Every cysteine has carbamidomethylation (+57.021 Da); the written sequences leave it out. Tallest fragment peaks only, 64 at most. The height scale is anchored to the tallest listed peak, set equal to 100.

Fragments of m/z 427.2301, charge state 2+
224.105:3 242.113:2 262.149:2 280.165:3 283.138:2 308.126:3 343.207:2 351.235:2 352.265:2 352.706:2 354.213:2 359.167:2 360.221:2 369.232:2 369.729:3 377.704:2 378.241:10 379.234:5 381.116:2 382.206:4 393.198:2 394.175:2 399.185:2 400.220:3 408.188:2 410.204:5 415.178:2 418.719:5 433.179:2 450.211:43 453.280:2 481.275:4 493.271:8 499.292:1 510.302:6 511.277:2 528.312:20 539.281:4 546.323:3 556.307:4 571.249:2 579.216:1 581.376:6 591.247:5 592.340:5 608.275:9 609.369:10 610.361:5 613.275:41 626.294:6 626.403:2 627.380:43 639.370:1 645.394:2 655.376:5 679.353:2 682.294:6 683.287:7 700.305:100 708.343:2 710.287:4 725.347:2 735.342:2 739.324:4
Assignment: KVS(ph)VNVK
Estimated probability: 0.99
Mods: phosphorylation on S3 | Molecular formula: C34H65N10O13P | Share of listed intensity explained: 27% | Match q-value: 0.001 | Protein match: Caveolae-associated protein 1 (CAVIN1, Q6NZI2) | Protein positions: 116-122 | Organism: Homo sapiens | Neutral mass: 852.446 Da | Order not fixed by the main ion series: S3-V4, V6-K7
Fragment matches:
y_6-H3PO4 627.380
y_5-H3PO4 528.312
precursor-H3PO4++ 378.241
b_6-H3PO4 609.369
b_5 608.275
b_5-H3PO4 510.302
y_5 626.294
precursor-NH3++ 418.719
b_5-NH3 591.247
y_3 360.221
int. S(ph)VN 381.116
y_6 725.347
y_6-NH3 708.343

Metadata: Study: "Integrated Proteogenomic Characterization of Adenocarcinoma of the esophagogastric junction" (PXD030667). Sample: Homo sapiens. The sample was digested using trypsin. Which instrument? autoflex.